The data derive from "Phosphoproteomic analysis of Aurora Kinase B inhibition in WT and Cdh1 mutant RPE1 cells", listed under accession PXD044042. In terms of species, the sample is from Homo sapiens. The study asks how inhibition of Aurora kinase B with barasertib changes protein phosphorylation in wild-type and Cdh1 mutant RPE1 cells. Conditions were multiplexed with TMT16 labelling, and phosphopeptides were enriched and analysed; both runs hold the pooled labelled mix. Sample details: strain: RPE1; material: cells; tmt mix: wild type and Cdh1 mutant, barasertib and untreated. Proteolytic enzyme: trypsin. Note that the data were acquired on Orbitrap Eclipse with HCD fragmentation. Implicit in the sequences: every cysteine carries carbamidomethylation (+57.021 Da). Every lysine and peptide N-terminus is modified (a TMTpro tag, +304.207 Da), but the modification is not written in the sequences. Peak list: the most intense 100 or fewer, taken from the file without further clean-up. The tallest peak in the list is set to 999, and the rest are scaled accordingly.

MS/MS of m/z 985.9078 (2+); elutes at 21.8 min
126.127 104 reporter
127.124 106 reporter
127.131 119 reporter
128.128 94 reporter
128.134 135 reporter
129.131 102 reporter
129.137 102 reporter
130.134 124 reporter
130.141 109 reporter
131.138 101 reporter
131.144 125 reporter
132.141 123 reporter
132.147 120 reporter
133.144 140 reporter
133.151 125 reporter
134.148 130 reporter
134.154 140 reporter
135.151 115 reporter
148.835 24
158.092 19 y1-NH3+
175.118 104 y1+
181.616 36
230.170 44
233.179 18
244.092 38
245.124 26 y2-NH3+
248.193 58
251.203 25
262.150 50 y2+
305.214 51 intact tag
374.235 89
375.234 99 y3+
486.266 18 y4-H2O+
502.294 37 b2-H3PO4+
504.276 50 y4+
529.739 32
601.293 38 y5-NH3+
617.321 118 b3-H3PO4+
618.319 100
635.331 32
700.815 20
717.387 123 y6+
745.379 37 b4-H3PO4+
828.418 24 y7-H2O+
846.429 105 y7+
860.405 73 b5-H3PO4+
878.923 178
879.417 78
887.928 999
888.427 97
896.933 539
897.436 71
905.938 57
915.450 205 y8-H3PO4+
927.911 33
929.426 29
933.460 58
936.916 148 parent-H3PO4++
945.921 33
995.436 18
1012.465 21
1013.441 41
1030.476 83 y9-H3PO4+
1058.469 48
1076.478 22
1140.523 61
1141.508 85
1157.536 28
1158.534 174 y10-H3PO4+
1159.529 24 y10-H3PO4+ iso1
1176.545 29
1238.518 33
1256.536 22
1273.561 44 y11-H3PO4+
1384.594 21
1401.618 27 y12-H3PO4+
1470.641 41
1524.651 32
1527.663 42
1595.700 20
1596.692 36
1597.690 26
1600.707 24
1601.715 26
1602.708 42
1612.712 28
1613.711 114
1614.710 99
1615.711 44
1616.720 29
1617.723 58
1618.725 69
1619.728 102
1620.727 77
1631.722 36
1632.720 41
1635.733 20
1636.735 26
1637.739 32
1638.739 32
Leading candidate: S(ph)QDQDS(ph)EVNELSR, firm
Chemical formula: C66[13C]7H122N20[15N]2O37P2
Calculated monoisotopic mass: 1969.7992 Da
Mass error: +0.9 ppm
Bonds covered: 6 of 12
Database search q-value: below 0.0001
Source protein: Zinc finger CCCH domain-containing protein 18 (ZC3H18, Q86VM9)
Protein's organism: Homo sapiens